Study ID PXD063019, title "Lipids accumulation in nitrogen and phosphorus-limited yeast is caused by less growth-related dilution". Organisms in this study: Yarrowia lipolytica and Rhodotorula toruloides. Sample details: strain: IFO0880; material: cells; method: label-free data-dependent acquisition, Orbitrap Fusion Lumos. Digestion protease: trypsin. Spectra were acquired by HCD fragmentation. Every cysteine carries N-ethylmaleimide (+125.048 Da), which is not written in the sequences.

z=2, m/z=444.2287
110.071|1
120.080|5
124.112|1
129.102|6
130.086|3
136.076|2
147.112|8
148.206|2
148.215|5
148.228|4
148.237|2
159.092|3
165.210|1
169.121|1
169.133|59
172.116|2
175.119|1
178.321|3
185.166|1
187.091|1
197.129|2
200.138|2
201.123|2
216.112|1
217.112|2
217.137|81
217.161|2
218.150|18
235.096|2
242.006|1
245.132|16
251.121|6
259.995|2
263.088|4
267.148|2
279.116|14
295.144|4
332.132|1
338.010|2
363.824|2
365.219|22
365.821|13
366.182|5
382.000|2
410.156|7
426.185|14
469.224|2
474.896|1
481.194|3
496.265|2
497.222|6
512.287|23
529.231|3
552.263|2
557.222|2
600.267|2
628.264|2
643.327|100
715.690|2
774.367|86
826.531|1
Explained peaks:
* 147.112 = y1
* 218.150 = y2
* 365.219 = y3
* 512.287 = y4
* 643.327 = y5
* 774.367 = y6
* 245.132 = b2
* 129.102 = y1-H2O
* 130.086 = y1-NH3
* 200.138 = y2-H2O
* 201.123 = y2-NH3
* 217.137 = a2
* 235.096 = internal MM-CO
* 251.121 = internal MF-CO
* 263.088 = internal MM
* 267.148 = internal FF-CO
* 279.116 = internal MF
* 295.144 = internal FF
* 366.182 = internal FFA
* 410.156 = internal MMF
* 426.185 = internal MFF
* 497.222 = internal MFFA
* 557.222 = internal MMFF
* 120.080 = immonium F
Candidate: LMMFFAK
Confidence: possible
Next best: IMMFFAK [possible]
Neutral mass: 886.443 Da